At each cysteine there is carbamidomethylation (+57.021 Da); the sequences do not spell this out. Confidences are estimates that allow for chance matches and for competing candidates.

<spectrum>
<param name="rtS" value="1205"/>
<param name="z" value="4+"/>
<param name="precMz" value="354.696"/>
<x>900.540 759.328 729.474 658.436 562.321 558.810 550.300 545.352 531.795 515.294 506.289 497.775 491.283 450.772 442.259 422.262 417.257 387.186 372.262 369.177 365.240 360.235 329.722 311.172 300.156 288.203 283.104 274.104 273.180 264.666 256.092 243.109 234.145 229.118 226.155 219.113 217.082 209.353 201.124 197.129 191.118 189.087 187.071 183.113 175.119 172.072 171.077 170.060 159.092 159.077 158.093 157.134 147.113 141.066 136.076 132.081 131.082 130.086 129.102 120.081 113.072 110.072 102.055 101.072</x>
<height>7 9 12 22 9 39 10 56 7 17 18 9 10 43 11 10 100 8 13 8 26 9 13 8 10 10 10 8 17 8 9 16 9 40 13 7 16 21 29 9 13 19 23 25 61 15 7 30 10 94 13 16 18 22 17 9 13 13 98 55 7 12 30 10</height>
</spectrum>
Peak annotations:
102.055: immonium E
131.082: int AS-CO
141.066: int AS-H2O
158.093: y1-NH3
159.077: int AS
172.072: int GN
175.119: y1
187.071: int DA
189.087: int SE-CO
201.124: a2
217.082: int SE
229.118: b2
243.109: int GNA
256.092: int DAS-H2O
264.666: y5-NH3++
273.180: y5++
274.104: int DAS
300.156: b3
329.722: y6++
360.235: y3
365.240: y7++
369.177: b4-H2O
387.186: b4
417.257: y4
422.262: y8++
442.259: y9-NH3++
450.772: y9++
506.289: y10-H2O++
515.294: y10++
545.352: y5
550.300: y11-NH3++
558.810: y11++
658.436: y6
729.474: y7
900.540: y9
Suggested sequence: LDASEGNALKGGKR
ID confidence: secure, 99%
Close rivals: none found
Modifications: none; Molecular formula: C58H102N20O21; Intensity explained: 64%; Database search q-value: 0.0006

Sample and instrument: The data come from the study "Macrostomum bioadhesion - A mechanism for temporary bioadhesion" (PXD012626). Sample origin: Macrostomum lignano. Digestion of the proteins employed trypsin. Fragment spectra were generated by HCD and measured on Q Exactive.